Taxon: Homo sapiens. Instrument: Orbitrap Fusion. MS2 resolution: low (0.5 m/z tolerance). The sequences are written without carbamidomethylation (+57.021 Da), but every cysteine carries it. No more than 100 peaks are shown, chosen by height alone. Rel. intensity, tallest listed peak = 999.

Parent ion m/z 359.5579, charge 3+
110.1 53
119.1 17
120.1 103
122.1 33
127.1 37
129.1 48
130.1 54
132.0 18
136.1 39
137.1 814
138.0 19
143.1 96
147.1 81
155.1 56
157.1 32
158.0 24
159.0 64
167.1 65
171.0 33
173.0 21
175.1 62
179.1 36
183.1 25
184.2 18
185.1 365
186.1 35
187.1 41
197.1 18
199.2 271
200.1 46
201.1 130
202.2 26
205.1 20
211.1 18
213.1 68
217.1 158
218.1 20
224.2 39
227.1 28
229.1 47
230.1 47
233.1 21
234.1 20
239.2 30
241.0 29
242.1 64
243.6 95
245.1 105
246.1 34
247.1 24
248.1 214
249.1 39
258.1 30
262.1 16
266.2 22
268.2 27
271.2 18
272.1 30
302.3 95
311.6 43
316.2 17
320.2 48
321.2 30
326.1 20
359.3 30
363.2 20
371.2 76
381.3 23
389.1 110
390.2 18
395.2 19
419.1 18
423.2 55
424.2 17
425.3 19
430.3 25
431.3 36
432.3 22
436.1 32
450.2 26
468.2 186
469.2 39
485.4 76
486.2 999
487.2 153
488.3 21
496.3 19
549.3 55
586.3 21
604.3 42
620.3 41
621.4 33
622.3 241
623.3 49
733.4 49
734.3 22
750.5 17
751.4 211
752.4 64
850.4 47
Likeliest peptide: IIVEK(+8)PFGR(+10)
Chance of being right: 99%
Alternatives: none found
Modifications: a heavy SILAC label on K5 and a heavy SILAC label on R9; Molecular formula: C38[13C]12H83N7[15N]6O12; Mass error: +0.9 ppm; Source protein: Glucose-6-phosphate 1-dehydrogenase (G6PD, P11413); Residues: 167-175; Measured neutral mass: 1075.652 Da; Order taken from the database: none
Annotated peaks: y1 (185.1) | y2 (242.1) | y3 (389.1) | y4 (486.2) | y4²⁺ (243.6) | y5 (622.3) | y6 (751.4) | y7 (850.4) | b2 (227.1) | b3 (326.1) | y1-H2O (167.1) | y2-H2O (224.2) | y3-H2O (371.2) | a2 (199.2) | F immonium (120.1) | y3 isotope (390.2) | y4 isotope (487.2) | y5 isotope (623.3) | y6 isotope (752.4)